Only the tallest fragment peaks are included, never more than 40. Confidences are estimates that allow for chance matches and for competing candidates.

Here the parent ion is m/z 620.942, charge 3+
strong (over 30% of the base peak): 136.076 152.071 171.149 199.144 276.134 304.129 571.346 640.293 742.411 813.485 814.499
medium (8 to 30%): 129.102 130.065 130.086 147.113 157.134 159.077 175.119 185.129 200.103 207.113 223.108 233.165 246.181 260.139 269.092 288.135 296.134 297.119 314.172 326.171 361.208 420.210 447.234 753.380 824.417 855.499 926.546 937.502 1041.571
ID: no confident match

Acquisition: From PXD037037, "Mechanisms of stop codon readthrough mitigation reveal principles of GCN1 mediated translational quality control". Species listed for the study: Caenorhabditis elegans and Homo sapiens. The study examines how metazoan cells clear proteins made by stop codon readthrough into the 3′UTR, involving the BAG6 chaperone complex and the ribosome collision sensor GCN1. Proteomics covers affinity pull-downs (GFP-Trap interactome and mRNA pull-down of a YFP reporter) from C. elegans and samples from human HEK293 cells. Digestion of the proteins employed trypsin. Instrument used: Q Exactive HF. Fragmentation used: HCD.